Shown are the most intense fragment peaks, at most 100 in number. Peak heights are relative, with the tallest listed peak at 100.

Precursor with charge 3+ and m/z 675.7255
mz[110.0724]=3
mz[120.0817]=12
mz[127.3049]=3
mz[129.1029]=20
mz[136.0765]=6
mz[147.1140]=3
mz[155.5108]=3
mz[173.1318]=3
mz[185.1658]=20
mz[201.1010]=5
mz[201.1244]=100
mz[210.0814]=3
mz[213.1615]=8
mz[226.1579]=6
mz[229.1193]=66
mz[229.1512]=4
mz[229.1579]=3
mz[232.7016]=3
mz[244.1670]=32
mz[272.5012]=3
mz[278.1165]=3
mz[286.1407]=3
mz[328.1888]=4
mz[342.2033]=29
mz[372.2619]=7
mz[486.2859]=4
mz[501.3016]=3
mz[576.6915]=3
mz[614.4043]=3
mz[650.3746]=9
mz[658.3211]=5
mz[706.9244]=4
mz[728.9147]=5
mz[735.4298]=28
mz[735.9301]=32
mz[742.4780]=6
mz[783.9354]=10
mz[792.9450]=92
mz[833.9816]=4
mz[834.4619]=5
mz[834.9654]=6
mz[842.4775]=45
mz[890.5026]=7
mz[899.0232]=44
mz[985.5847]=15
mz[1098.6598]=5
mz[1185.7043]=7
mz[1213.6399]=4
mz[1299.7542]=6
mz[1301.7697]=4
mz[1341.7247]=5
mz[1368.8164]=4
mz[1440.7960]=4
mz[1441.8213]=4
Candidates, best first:
1. DILVDGLNSLGWKLEKPK: 0.90
Modified residues: none | Formula: C93H153N23O27 | Monoisotopic mass: 2024.1306 Da | Matched intensity: 84% | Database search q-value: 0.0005
Assignments: 147.11 [y1] | 244.17 [y2] | 372.26 [y3] | 501.30 [y4] | 742.48 [y6] | 985.58 [y8] | 1098.66 [y9] | 1185.70 [y10] | 1299.75 [y11] | 650.37 [y11^2+] | 706.92 [y12^2+] | 735.43 [y13^2+] | 792.95 [y14^2+] | 842.48 [y15^2+] | 899.02 [y16^2+] | 229.12 [b2] | 342.20 [b3] | 129.10 [y1-H2O] | 226.16 [y2-H2O] | 783.94 [y14-H2O^2+] | 890.50 [y16-NH3^2+] | 201.12 [a2] | 185.17 [int. LV-CO] | 213.16 [int. LV] | 286.14 [int. DGL] | 328.19 [int. LVD] | 735.93 [y13^2+ isotope]

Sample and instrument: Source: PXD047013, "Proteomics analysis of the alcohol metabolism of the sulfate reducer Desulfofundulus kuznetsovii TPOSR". The sample under study is from Desulfofundulus sp. TPOSR. The sample: strain: TPOSR (DSM 110707); genome: GCF_011393055.1; material: cells; treatment: methanol (20 mM) as electron donor; time: mid-exponential phase. Protease: trypsin. For these measurements the instrument was Orbitrap Exploris 480 and fragmentation was done by HCD.